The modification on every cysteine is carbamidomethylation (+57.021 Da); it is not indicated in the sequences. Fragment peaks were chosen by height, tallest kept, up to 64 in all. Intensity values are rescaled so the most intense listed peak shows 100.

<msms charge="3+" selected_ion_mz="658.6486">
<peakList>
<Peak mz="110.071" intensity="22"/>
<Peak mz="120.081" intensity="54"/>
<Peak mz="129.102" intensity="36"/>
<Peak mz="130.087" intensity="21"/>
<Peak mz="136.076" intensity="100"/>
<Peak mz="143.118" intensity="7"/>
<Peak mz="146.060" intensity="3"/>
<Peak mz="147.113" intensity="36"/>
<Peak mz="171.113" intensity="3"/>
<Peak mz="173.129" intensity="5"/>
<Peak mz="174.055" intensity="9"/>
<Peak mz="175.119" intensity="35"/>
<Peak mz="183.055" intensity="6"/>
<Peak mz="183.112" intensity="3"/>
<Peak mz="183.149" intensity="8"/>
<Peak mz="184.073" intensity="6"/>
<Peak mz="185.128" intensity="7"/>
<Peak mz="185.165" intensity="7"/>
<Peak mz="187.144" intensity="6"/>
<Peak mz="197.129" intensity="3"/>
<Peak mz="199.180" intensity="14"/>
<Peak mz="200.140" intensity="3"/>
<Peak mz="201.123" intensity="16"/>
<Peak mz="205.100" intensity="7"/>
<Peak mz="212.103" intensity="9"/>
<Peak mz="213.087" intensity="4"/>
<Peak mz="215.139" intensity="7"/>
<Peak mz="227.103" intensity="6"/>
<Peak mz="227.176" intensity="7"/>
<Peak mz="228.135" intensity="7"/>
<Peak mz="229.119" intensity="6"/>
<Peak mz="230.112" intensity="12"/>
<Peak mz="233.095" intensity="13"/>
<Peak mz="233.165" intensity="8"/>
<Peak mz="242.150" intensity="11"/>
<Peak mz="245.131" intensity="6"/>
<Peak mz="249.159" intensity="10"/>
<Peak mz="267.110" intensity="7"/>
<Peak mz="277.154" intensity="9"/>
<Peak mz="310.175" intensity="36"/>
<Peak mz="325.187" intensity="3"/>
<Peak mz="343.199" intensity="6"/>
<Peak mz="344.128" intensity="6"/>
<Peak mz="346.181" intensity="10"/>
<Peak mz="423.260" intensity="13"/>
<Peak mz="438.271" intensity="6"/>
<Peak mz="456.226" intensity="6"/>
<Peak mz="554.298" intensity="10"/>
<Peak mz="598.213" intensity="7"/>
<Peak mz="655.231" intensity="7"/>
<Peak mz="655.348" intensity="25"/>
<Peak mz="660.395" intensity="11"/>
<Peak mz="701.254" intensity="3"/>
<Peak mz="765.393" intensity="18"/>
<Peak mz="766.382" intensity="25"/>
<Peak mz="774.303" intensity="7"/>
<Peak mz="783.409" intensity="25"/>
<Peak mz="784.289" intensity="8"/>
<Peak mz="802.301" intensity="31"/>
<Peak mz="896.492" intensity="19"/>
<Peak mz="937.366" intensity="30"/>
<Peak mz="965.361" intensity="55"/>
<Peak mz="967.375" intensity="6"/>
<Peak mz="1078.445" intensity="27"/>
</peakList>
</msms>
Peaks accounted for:
* 147.113 = y1
* 310.175 = y2
* 423.260 = y3
* 554.298 = y4
* 655.348 = y5
* 783.409 = y6
* 896.492 = y7
* 598.213 = b5
* 655.231 = b6
* 802.301 = b7
* 965.361 = b8
* 1078.445 = b9
* 129.102 = y1-H2O
* 130.087 = y1-NH3
* 765.393 = y6-H2O
* 766.382 = y6-NH3
* 784.289 = b7-H2O
* 774.303 = a7
* 937.366 = a8
* 199.180 = int(LI-CO)
* 205.100 = int(TM-CO)
* 212.103 = int(QT-H2O)
* 227.176 = int(LI)
* 230.112 = int(QT)
* 233.095 = int(TM)
* 242.150 = int(IQ)
* 245.131 = int(ML)
* 249.159 = int(YL-CO)
* 267.110 = int(HE)
* 277.154 = int(YL)
* 325.187 = int(IQT-H2O)
* 343.199 = int(IQT)
* 346.181 = int(TML)
* 110.071 = immonium H
* 120.081 = immonium F
* 136.076 = immonium Y
First choice: TN[+0.9840]DHEGFYLIQTMLYK (high, 95%)
Modifications: deamidation on N2; Precursor mass error: -0.0 ppm; Intensity explained: 78%; Backbone bonds with an ion: 11 of 15

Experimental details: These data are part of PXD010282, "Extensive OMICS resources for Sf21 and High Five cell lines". The study covers Spodoptera frugiperda and Trichoplusia ni. Sample conditions: strain: Sf21; material: cells; extract: tryptic peptides, high pH reversed-phase prefractionated; method: MaxQuant Andromeda peak list, HCD FTMS. Proteolysis was carried out with trypsin. Fragments with a clear isotope pattern were recalculated as singly charged ions.